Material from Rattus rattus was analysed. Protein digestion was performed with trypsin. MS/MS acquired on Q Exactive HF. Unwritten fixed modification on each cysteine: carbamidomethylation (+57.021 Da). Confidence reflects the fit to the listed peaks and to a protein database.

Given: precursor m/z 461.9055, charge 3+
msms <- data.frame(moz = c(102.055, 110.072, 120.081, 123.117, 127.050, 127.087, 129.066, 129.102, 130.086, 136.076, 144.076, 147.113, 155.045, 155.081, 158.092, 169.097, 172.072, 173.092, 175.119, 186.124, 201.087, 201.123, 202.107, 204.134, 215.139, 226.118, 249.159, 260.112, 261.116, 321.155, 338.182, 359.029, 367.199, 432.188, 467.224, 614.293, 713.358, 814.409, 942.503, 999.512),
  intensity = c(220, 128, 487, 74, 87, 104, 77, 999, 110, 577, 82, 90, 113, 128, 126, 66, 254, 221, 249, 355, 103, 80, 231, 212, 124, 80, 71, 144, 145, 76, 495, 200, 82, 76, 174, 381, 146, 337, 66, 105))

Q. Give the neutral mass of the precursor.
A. Multiplying (m/z − 1.00728) by 3 gives a neutral mass of 1382.695 Da.

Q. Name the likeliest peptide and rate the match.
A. NGNVGKTVFEYR [very strong]

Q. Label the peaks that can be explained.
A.
m/z 175.119: y1
m/z 338.182: y2
m/z 467.224: y3
m/z 614.293: y4
m/z 713.358: y5
m/z 814.409: y6
m/z 942.503: y7
m/z 172.072: b2
m/z 158.092: y1-NH3
m/z 321.155: y2-NH3
m/z 155.045: b2-NH3
m/z 144.076: a2
m/z 186.124: internal GK
m/z 201.123: internal TV
m/z 102.055: E immonium
m/z 120.081: F immonium
m/z 136.076: Y immonium

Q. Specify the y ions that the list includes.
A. y1, y2, y3, y4, y5, y6 and y7.